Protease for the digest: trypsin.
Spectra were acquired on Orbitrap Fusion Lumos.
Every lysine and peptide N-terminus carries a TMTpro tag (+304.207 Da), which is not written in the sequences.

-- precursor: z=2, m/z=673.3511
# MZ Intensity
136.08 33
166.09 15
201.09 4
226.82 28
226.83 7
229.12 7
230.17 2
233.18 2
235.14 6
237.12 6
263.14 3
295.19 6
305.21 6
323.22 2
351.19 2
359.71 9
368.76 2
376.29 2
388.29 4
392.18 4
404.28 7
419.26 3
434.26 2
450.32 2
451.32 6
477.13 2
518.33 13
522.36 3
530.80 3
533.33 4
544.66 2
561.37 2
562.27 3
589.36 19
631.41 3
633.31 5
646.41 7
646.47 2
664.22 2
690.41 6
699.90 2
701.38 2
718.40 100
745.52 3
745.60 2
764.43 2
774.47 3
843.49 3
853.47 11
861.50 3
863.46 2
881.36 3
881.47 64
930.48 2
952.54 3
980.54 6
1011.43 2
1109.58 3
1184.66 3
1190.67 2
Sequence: VNAEYVEAF [99%]
Modifications: only the fixed ones; Formula: C56[13C]7H93N11[15N]2O19; Theoretical neutral mass: 1344.6886 Da; Precursor error: -0.7 ppm; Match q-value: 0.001; Observed mass: 1344.688 Da
Peak assignments: 136.08 (immonium Y), 166.09 (y1), 201.09 (int. AE), 229.12 (int. VE), 235.14 (int. YV-28), 237.12 (y2), 263.14 (int. YV), 305.21 (tag ion), 376.29 (a1), 392.18 (int. EYV), 404.28 (b1), 518.33 (b2), 561.37 (a3), 589.36 (b3), 690.41 (a4), 701.38 (b4-17), 718.40 (b4), 853.47 (a5), 863.46 (b5-18), 881.47 (b5), 952.54 (a6), 980.54 (b6), 1109.58 (b7)